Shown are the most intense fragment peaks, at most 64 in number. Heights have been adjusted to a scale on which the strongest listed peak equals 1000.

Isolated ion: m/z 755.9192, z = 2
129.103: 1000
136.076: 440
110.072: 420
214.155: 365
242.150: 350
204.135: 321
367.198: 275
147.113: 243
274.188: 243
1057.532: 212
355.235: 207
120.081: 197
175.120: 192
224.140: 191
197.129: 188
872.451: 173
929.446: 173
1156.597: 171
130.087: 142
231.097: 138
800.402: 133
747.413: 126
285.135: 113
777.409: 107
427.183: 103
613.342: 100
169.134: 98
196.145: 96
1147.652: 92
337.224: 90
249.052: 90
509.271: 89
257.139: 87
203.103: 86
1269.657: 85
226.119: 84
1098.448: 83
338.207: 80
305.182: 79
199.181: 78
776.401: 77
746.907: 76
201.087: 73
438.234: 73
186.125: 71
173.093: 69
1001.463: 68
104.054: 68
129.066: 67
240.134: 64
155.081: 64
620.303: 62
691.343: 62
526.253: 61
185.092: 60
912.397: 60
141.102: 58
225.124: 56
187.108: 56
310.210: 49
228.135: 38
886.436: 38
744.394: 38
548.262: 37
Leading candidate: QLIVKEYQAAYGK (0.99)
PTMs: none; Monoisotopic mass: 1509.8191 Da; Precursor mass error: +3.1 ppm; Protein: Annexin A3 (ANXA3, P12429); Residues: 54-66; Order not fixed by the main ion series: Q1-L2, Y7-Q8
Labelled peaks: 129.103 -> y1-H2O; 136.076 -> Imm-Y; 214.155 -> a2; 242.150 -> b2; 204.135 -> y2; 367.198 -> y3; 147.113 -> y1; 1057.532 -> y9; 355.235 -> b3; 224.140 -> b2-H2O; 929.446 -> y8; 1156.597 -> y10; 130.087 -> y1-NH3; 800.402 -> y7; 747.413 -> precursor-NH3^2; 337.224 -> b3-H2O; 509.271 -> y5; 338.207 -> b3-NH3; 746.907 -> precursor-H2O^2; 438.234 -> y4; 186.125 -> y2-H2O; 620.303 -> y6-NH3; 225.124 -> b2-NH3; 187.108 -> y2-NH3

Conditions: The sample was sourced from Homo sapiens. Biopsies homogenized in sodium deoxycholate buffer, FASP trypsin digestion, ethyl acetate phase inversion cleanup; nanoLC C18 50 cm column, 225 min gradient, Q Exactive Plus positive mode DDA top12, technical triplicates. Experimental condition: material: colon mucosa biopsy (sigmoid); clinical group: ulcerative colitis (non-inflamed tissue); method: nanoLC C18, Q Exactive Plus, positive DDA, label-free. Cleaved with trypsin. Fragment ions were generated by HCD.